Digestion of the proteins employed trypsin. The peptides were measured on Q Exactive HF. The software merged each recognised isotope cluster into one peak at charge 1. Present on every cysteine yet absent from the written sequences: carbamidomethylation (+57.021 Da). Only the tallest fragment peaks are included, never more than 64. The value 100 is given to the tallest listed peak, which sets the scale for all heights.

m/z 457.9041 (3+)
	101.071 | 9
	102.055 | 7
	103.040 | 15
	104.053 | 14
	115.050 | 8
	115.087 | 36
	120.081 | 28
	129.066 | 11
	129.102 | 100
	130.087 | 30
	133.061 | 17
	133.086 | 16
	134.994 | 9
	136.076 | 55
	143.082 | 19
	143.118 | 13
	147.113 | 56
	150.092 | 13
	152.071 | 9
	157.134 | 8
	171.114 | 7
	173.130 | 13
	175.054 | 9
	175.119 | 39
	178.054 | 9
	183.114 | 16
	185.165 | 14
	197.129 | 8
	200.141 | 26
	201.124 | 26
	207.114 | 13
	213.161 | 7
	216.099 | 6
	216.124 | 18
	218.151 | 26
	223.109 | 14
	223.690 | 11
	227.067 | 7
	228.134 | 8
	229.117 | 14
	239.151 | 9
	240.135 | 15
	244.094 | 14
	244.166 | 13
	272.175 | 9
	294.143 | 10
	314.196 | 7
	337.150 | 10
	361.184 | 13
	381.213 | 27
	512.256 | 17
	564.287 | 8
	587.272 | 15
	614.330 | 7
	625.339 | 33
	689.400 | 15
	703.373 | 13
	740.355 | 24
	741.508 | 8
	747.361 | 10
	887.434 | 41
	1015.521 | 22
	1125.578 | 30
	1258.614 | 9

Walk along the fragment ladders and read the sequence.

The precursor ion (m/z 457.9041, charge 3+) has a neutral mass of 1370.690 Da.

The y series is read from the C-terminus and starts from water plus a proton (19.018):
y1 147.113: +128.095 = K
y2 218.151: +71.038 = A
y3 381.213: +163.062 = Y
y4 512.256: +131.043 = M
y5 625.339: +113.083 = L/I
y6 740.355: +115.016 = D
y7 887.434: +147.079 = F
y8 1015.521: +128.087 = K
y10 1258.614: +243.093 = a gap (could be D + Q, or E + N, or G + W, in either order)
From the final y ion to the full peptide (MH+): 113.08 = L/I

b ladder, starting at 1.007 for a proton, read from the N-terminus:
b2 229.117: +228.110 = a gap (could be D + L/I, or E + V, or M + P, in either order)
b 747.361: +518.244 = a gap, not read here

Between the cleavages of b 229.117 and y 1258.614, by the precursor mass: 115.03 = D
Between the cleavages of b 229.117 and y 1015.521, by the precursor mass: 128.07 = Q

Calculated mass 1370.690 Da; matched peptide IDQKFDLMYAK. Telling L from I takes more than these masses.

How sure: very strong, 99%
Peaks accounted for: y1 147.113; y2 218.151; y3 381.213; y4 512.256; y5 625.339; y6 740.355; y7 887.434; y8 1015.521; y10 1258.614; b2 229.117; b6 747.361; y1-18 129.102; y1-17 130.087; y2-18 200.141; y9-18 1125.578; b5-18 614.330; a2 201.124; DQ-28 internal 216.099; DQ internal 244.094; Q immonium 101.071; M immonium 104.053; F immonium 120.081; Y immonium 136.076